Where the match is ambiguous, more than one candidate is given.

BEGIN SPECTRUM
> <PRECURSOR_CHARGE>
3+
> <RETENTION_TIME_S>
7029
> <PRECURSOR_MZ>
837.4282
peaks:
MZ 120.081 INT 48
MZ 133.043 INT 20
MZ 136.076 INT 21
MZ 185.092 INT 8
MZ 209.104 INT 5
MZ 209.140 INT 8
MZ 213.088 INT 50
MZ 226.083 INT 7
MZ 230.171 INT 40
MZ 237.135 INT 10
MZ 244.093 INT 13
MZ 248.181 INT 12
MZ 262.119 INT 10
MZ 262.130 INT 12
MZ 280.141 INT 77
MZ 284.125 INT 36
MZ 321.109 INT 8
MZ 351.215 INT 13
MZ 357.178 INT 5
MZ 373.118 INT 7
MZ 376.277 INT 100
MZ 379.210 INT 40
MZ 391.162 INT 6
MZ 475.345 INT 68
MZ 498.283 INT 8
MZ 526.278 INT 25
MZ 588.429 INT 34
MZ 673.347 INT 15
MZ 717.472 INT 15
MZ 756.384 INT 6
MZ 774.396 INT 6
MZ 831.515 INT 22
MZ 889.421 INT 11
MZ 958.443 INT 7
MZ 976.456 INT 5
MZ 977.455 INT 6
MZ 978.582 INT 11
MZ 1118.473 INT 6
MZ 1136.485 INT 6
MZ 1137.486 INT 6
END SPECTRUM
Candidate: AAHVFFTDSC(cam)PDALFNELVK(tmt)
Confidence in the match: near certain, 99%
PTMs: carbamidomethylation on C10 and a TMT 6/10/11-plex tag on K20
Elemental formula: C112[13C]4H173N26[15N]O33S
Precursor mass error: +4.5 ppm
Explained intensity: 95%
Bond coverage: 14 of 19
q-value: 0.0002
From protein: Syntaxin-binding protein 1 (Stxbp1, O08599)
Protein's organism: Mus musculus
Measured neutral mass: 2509.263 Da
Interpreted peaks:
120.081 → imm. F
133.043 → imm. C(cam)
185.092 → int PD-CO
209.104 → int AH
209.140 → int HV-CO
213.088 → int PD
226.083 → int NE-H2O
230.171 → whole tag
237.135 → int HV
244.093 → int NE
262.119 → int FN
262.130 → b3-H2O
280.141 → b3
284.125 → int PDA
351.215 → a4
357.178 → int NEL
373.118 → int C(cam)PD
376.277 → y1
379.210 → b4
391.162 → int FNE
475.345 → y2
498.283 → a5
526.278 → b5
588.429 → y3
673.347 → b6
717.472 → y4
756.384 → b7-H2O
774.396 → b7
831.515 → y5
889.421 → b8
958.443 → b9-H2O
976.456 → b9
977.455 → b9 M+1
978.582 → y6
1118.473 → b10-H2O
1136.485 → b10
1137.486 → b10 M+1

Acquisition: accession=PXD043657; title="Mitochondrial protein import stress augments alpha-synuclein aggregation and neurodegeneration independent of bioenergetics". The sample derives from Mus musculus. The sample: material: spinal cord, Triton X-100 insoluble fraction; extract: 0.5% Triton X-100 insoluble fraction. enzyme=trypsin. The instrument in this experiment was Orbitrap Fusion Lumos.